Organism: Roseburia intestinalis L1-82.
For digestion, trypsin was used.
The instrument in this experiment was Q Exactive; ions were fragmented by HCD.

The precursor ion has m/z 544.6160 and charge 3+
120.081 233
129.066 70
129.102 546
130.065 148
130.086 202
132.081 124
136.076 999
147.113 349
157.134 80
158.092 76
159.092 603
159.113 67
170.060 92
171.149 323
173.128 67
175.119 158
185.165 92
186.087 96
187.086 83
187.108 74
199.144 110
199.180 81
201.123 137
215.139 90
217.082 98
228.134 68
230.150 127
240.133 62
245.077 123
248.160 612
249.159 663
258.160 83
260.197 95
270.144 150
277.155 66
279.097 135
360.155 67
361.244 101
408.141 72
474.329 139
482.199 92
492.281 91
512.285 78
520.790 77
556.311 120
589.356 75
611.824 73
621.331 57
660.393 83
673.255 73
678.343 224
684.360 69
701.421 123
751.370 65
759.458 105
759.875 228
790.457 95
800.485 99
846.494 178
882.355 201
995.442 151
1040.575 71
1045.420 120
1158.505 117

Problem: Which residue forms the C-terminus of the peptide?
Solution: Lysine (K).

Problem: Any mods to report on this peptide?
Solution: No, there is none to report.

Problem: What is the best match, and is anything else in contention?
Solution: IYDEAGHSVADLITK (almost certain)

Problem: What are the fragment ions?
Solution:
* 147.113 = y1 +K
* 248.160 = y2 +T
* 361.244 = y3 +I
* 474.329 = y4 +L
* 589.356 = y5 +D
* 660.393 = y6 +A
* 759.458 = y7 +V
* 846.494 = y8 +S
* 492.281 = y9++ +H
* 1040.575 = y10 +G
* 520.790 = y10++
* 556.311 = y11++ +A
* 678.343 = y13++ +DE
* 759.875 = y14++ +Y
* 277.155 = b2 +IY
* 1158.505 = b11
* 129.102 = y1-H2O
* 130.086 = y1-NH3
* 230.150 = y2-H2O
* 611.824 = y12-H2O++
* 249.159 = a2
* 129.066 = int AG
* 159.113 = int SV-CO
* 187.108 = int SV
* 215.139 = int IT
* 217.082 = int DE-CO
* 245.077 = int DE
* 279.097 = int YD
* 408.141 = int YDE
* 136.076 = imm. Y

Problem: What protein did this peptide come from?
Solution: Nicotinate phosphoribosyltransferase (pncB, C7GF02), residues 369 to 383.

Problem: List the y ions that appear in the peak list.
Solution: y1, y2, y3, y4, y5, y6, y7, y8, y9, y10, y11, y13 and y14.